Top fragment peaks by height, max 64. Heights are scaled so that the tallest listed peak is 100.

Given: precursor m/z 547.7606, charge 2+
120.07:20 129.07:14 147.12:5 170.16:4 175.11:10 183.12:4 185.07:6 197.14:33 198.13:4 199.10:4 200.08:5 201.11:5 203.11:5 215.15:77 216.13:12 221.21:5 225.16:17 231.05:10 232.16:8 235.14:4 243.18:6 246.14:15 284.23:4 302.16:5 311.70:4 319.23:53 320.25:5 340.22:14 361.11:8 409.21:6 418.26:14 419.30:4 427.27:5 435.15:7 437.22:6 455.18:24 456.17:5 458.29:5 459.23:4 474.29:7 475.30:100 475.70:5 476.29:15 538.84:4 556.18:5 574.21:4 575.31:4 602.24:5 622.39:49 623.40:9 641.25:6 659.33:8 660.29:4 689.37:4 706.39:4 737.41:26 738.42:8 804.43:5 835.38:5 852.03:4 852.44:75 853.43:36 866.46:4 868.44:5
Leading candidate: EIDDFGVSGR
Est. probability: 99%
Mods: none
Molecular formula: C46H71N13O18
Calculated mass: 1093.5040 Da
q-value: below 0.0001
Organism: Nitrosopumilus maritimus
Measured neutral mass: 1093.507 Da
Peak identities: 120.07 -> Imm-F | 175.11 -> y1+ | 215.15 -> a2+ | 225.16 -> b2-H2O+ | 232.16 -> y2+ | 243.18 -> b2+ | 302.16 -> y3-NH3+ | 311.70 -> y6++ | 319.23 -> y3+ | 340.22 -> b3-H2O+ | 418.26 -> y4+ | 419.30 -> y4+ iso1 | 455.18 -> b4-H2O+ | 456.17 -> b4-H2O+ iso1 | 458.29 -> y5-NH3+ | 475.30 -> y5+ | 538.84 -> precursor-H2O++ | 602.24 -> b5-H2O+ | 622.39 -> y6+ | 623.40 -> y6+ iso1 | 659.33 -> b6-H2O+ | 660.29 -> b6-H2O+ iso1 | 737.41 -> y7+ | 738.42 -> y7+ iso1 | 852.44 -> y8+ | 853.43 -> y8+ iso1

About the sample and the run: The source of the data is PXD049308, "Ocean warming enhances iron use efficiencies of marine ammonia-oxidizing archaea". Sampled organism(s): Nitrosopumilus maritimus SCM1. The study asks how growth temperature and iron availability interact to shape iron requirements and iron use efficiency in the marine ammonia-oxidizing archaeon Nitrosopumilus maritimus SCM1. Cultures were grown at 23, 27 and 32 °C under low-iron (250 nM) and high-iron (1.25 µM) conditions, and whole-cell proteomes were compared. Recorded for this sample: strain: SCM1; material: whole cells; medium: trace metal clean medium with 1 mM ammonia. Digested with trypsin. The mass spectrometer used for acquisition was Orbitrap Fusion. MS2 resolution: low (0.5 m/z tolerance).